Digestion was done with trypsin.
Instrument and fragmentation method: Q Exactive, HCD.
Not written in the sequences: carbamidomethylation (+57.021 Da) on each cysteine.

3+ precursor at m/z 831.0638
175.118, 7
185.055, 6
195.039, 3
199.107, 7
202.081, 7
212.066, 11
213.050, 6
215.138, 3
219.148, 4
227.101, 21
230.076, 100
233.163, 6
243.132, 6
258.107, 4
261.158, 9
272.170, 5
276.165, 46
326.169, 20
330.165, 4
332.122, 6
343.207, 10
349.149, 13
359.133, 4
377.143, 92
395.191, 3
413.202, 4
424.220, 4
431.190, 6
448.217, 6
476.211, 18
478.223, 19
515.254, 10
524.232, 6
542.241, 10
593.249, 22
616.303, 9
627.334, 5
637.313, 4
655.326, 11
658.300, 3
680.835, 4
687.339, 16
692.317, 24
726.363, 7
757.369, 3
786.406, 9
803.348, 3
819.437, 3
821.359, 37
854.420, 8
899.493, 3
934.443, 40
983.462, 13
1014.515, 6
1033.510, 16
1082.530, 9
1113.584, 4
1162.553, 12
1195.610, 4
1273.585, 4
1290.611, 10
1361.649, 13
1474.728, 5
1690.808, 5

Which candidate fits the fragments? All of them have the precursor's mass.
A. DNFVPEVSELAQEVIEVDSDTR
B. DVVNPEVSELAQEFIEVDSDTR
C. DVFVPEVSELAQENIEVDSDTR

Answer: A
Matched fragment ions of the b and y series: 16 for A, 8 for B and 9 for C.

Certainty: 99%
Peak assignments: 175.118: y1 | 276.165: y2 | 478.223: y4 | 593.249: y5 | 692.317: y6 | 821.359: y7 | 934.443: y8 | 1033.510: y9 | 1162.553: y10 | 1290.611: y11 | 1361.649: y12 | 1474.728: y13 | 1690.808: y15 | 230.076: b2 | 377.143: b3 | 476.211: b4 | 803.348: y7-H2O | 1273.585: y11-NH3 | 212.066: b2-H2O | 213.050: b2-NH3 | 359.133: b3-H2O | 202.081: a2 | 349.149: a3 | 448.217: a4 | 199.107: int. PE-CO | 215.138: int. EL-CO | 227.101: int. PE | 243.132: int. EL | 258.107: int. QE | 326.169: int. VPE | 330.165: int. SEL | 413.202: int. PEVS | 542.241: int. PEVSE | 655.326: int. PEVSEL